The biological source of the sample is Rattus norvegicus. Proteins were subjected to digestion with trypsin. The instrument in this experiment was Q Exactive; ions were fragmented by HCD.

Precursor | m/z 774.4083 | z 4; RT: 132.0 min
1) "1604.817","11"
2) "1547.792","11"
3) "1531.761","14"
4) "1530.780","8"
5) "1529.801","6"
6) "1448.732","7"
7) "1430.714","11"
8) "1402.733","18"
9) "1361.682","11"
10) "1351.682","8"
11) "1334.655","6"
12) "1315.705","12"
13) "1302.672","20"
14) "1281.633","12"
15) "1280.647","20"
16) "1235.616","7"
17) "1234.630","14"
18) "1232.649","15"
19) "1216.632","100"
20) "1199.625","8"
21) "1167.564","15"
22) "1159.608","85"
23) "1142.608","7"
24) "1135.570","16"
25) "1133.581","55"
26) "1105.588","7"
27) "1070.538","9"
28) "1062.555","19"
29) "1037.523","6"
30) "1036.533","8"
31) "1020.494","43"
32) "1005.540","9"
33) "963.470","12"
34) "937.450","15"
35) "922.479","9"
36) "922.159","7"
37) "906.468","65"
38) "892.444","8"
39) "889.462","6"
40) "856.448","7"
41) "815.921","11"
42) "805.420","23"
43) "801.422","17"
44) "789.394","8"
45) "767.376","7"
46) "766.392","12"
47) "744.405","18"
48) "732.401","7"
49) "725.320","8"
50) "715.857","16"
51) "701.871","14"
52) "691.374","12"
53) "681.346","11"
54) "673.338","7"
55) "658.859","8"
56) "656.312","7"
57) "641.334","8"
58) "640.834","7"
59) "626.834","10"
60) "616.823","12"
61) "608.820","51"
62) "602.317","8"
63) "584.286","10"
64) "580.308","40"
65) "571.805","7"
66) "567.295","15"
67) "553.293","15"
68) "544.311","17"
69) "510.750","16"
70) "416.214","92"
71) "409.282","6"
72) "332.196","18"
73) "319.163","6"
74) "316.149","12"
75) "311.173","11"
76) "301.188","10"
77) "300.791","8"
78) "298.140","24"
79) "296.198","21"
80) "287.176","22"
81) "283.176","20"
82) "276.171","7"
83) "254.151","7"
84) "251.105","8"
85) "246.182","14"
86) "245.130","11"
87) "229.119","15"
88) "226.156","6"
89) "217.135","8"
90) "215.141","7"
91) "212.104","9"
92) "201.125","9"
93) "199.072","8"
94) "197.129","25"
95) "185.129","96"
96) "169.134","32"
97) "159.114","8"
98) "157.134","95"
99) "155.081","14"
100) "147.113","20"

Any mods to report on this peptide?
Yes. Reportable: carbamidomethylation on C11.

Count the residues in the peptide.
30 residues long.

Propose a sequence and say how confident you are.
ALFPVVLGHEC(cam)AGIVESVGPGVTNFKPGDK - 0.99

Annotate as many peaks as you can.
  147.113 y1
  155.081 internal GP
  157.134 a2
  169.134 internal PV-CO
  185.129 b2
  197.129 internal PV
  201.125 internal VT
  212.104 internal GPG
  217.135 internal FP-CO
  226.156 internal KP
  229.119 internal VE
  245.130 internal FP
  254.151 internal VGP
  276.171 internal FK
  283.176 internal KPG
  296.198 internal PVV
  298.140 internal VES-H2O
  311.173 internal VGPG
  316.149 internal VES
  319.163 y3
  332.196 b3
  409.282 internal PVVL
  416.214 y4
  544.311 y5
  571.805 y11-NH3(2+)
  580.308 y11(2+)
  608.820 y12(2+)
  691.374 y6
  701.871 y14(2+)
  766.392 y15(2+)
  805.420 y7
  815.921 y16(2+)
  856.448 y25(3+)
  889.462 y26(3+)
  906.468 y8
  1005.540 y9
  1036.533 b21-H2O(2+)
  1062.555 y10
  1159.608 y11
  1199.625 y12-NH3
  1216.632 y12
  1234.630 y24(2+)
  1315.705 y13
  1351.682 b13
  1402.733 y14
  1531.761 y15

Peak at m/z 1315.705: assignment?
m/z 1315.705 is identified as y13, representing the last 13 residues (VGPGVTNFKPGDK), charge 1+.

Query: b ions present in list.
b2, b3 and b13.